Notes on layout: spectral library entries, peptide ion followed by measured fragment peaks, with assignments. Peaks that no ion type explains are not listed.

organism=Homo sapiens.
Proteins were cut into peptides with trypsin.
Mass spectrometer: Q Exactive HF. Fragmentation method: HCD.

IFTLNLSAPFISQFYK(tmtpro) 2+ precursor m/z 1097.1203
120.0811|20 (imm F), 187.1445|11 (internal TL-CO), 200.1397|14 (internal LN-CO), 215.1393|14 (internal TL), 217.1338|10 (internal PF-CO)
228.1346|44 (internal LN), 231.1129|10 (internal FT-H2O), 233.1653|20 (a2+), 245.1288|29 (internal PF), 249.1239|16 (internal FT)
261.1601|38 (b2+), 305.2141|16 (tag ion), 311.1709|9 (internal TLN-H2O), 329.1822|28 (internal TLN), 341.2189|19 (internal LNL)
344.1973|46 (b3-H2O+), 358.2128|15 (internal PFI), 362.2077|36 (b3+), 442.2676|14 (internal TLNL), 445.2458|6 (internal PFIS)
451.3206|100 (y1+), 457.2823|9 (b4-H2O+), 476.2511|22 (internal FTLN), 571.3260|13 (b5-H2O+), 572.3077|14 (b5-NH3+)
589.3354|23 (b5+), 614.3847|78 (y2+), 702.4225|9 (b6+), 761.4526|59 (y3+), 872.4865|12 (y4-NH3+)
889.5140|22 (y4+), 976.5447|64 (y5+), 1089.6313|16 (y6+), 1236.6985|7 (y7+), 1316.7349|8 (y8-NH3+)
1333.7500|64 (y8+), 1404.7859|10 (y9+), 1491.8167|10 (y10+)
P(correct): 0.99